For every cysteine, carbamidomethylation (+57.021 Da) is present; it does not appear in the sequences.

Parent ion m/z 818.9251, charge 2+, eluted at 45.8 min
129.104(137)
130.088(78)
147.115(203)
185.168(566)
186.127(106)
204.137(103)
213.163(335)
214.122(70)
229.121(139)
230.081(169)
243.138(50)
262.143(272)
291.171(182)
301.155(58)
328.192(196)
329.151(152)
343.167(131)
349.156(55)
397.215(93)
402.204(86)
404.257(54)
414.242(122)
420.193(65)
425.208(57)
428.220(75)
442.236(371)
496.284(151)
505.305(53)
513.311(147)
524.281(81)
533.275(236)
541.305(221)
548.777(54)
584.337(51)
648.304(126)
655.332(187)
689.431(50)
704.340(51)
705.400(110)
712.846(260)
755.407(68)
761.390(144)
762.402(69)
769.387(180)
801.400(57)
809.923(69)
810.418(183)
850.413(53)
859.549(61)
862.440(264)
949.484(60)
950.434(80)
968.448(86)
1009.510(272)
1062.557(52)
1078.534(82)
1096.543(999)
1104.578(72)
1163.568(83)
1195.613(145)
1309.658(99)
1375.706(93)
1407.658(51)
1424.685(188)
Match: VLDNVSFTLDRDDK
Est. probability: 0.99
Modified residues: none | Formula: C70H113N19O26 | Calculated monoisotopic mass: 1635.8104 Da | Precursor error: +15.4 ppm | Cleavages seen: 12 of 13 | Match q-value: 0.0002 | Organism: Brochothrix thermosphacta | Order not fixed by the main ion series: R11-D12
Identified fragments:
  147.115 y1 +K
  262.143 y2 +D
  533.275 y4 +RD
  648.304 y5 +D
  761.390 y6 +L
  862.440 y7 +T
  1009.510 y8 +F
  1096.543 y9 +S
  548.777 y9²⁺
  1195.613 y10 +V
  1309.658 y11 +N
  655.332 y11²⁺
  1424.685 y12 +D
  712.846 y12²⁺
  769.387 y13²⁺ +L
  213.163 b2 +VL
  328.192 b3 +D
  442.236 b4 +N
  541.305 b5 +V
  1104.578 b10
  1375.706 b12 +RD
  129.104 y1-H2O
  130.088 y1-NH3
  1078.534 y9-H2O
  1407.658 y12-NH3
  704.340 y12-NH3²⁺
  425.208 b4-NH3
  524.281 b5-NH3
  185.168 a2
  414.242 a4
  513.311 a5
  809.923 precursor-H2O²⁺
  810.418 precursor-NH3²⁺
  186.127 int NV-CO
  214.122 int NV
  230.081 int DN
  301.155 int NVS
  329.151 int DNV
  343.167 int LDN
Likely co-fragmented peptide: VELENGHAVLATISGK (2+, m/z 819.46): y2 204.137, b2 229.121, y3 291.171, y4 404.257, y5 505.305, y7 689.431, b8 850.413, b9 949.484

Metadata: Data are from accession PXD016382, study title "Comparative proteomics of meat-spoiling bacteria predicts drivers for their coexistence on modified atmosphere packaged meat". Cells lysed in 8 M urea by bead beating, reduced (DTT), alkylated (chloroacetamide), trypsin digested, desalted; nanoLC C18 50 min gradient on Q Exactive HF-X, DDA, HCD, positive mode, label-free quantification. Conditions of this sample: material: bacterial cells; medium: meat simulation medium; time: exponential growth phase. Proteins were digested with trypsin. The peptide ions were fragmented by HCD; the mass spectrometer was Q Exactive HF-X.